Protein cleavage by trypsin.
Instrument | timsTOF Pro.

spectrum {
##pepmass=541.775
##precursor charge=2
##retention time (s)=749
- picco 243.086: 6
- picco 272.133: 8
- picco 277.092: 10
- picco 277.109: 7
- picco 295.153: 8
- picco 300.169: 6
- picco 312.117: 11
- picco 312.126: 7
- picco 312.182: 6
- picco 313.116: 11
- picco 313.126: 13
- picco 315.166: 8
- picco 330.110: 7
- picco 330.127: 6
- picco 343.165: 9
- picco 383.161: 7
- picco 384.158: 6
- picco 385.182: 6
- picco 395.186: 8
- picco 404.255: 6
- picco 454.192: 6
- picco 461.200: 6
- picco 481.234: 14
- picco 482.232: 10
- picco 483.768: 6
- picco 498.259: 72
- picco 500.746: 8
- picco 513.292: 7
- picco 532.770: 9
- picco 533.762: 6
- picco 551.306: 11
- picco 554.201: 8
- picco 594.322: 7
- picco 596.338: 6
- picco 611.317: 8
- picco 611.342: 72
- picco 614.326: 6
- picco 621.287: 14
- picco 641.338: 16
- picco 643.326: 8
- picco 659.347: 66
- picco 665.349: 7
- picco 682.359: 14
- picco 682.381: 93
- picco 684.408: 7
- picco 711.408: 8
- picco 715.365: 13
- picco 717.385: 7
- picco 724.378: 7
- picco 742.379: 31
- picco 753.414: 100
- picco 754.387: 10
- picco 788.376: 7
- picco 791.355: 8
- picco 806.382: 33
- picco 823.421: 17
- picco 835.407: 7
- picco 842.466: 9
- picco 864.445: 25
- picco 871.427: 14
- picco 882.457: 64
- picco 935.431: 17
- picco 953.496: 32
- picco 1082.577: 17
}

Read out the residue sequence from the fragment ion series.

With a charge of 2+, the precursor at m/z 541.775 amounts to 1081.535 Da as a neutral molecule.

y fragments, read from the C-terminus, starting with one water and one proton (19.018):
y2 312.182: +293.164 = a gap that could be H + R
y3 498.259: +186.077 = W
y4 611.342: +113.083 = L/I
y5 682.381: +71.039 = A
y6 753.414: +71.033 = A
y7 882.457: +129.043 = E
y8 953.496: +71.039 = A
From the final y ion to the full peptide (MH+): 129.05 = E

The steps fix EAEAALW[293.164 Da], where a mass stands for residues that they leave open. Each L may be isoleucine.

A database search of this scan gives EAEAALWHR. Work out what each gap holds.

293.164 Da is HR, whose residues add up to 293.160.
Total: 1081.530 Da calculated, 1081.535 Da from the precursor.

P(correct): 99%
What each peak is: 312.182 (y(2)) | 498.259 (y(3)) | 611.342 (y(4)) | 682.381 (y(5)) | 753.414 (y(6)) | 882.457 (y(7)) | 953.496 (y(8)) | 330.127 (b(3)) | 295.153 (y(2)-NH3) | 481.234 (y(3)-NH3) | 594.322 (y(4)-NH3) | 665.349 (y(5)-NH3) | 864.445 (y(7)-H2O) | 312.117 (b(3)-H2O) | 383.161 (b(4)-H2O) | 454.192 (b(5)-H2O) | 532.770 (precursor-H2O++) | 300.169 (internal-LW) | 343.165 (internal-AEAA)